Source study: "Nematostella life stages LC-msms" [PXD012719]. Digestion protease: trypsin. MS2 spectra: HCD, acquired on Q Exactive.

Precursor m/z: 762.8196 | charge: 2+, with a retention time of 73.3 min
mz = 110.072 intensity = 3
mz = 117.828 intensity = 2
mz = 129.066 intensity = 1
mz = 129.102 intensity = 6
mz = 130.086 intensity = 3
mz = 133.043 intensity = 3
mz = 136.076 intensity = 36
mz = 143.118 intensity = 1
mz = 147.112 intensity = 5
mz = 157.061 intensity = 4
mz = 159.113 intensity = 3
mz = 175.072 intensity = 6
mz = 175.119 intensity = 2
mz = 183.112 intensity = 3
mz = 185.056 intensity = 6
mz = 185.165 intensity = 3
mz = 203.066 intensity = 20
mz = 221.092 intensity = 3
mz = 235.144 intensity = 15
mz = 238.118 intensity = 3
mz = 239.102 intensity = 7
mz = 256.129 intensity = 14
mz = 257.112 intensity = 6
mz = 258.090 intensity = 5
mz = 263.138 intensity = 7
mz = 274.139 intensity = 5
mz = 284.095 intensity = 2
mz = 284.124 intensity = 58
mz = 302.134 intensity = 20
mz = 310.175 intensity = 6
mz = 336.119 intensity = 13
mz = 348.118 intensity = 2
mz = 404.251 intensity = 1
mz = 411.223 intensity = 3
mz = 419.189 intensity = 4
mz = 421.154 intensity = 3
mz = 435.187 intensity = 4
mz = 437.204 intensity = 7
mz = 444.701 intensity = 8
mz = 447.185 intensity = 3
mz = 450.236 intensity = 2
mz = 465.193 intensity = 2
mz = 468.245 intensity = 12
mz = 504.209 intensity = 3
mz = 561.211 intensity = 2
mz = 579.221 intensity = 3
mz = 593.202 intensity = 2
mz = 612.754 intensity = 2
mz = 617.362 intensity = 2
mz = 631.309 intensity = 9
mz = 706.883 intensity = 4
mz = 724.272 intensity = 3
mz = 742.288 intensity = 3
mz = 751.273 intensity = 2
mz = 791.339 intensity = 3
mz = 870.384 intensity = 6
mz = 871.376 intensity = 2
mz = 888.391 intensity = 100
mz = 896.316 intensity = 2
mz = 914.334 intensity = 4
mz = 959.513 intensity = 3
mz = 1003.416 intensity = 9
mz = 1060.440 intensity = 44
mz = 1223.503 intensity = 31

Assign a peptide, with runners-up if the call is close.
N(deam)SVYGDPC(cam)YGTYK
ID confidence: 99%

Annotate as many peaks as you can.
- y1, 147.112
- y2, 310.175
- y3, 411.223
- y4, 468.245
- y5, 631.309
- y6, 791.339
- y7, 888.391
- y7^2, 444.701
- y8, 1003.416
- y9, 1060.440
- y10, 1223.503
- b2, 203.066
- b3, 302.134
- b4, 465.193
- y1-H2O, 129.102
- y1-NH3, 130.086
- y4-H2O, 450.236
- y7-H2O, 870.384
- b2-H2O, 185.056
- b3-H2O, 284.124
- b4-H2O, 447.185
- b5-H2O, 504.209
- a2, 175.072
- a3, 274.139
- a4, 437.204
- int YG, 221.092
- int VY-CO, 235.144
- int PC(cam), 258.090
- int VY, 263.138
- int YGD, 336.119
- int PC(cam)Y, 421.154
- int VYGD, 435.187
- int PC(cam)YGT, 579.221
- int PC(cam)YGTY, 742.288
- immonium C(cam), 133.043
- immonium Y, 136.076

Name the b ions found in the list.
b2, b3 and b4.

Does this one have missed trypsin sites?
No.

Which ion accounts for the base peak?
The signal at m/z 888.391 corresponds to y7, namely the last 7 residues (PCYGTYK), charge 1+.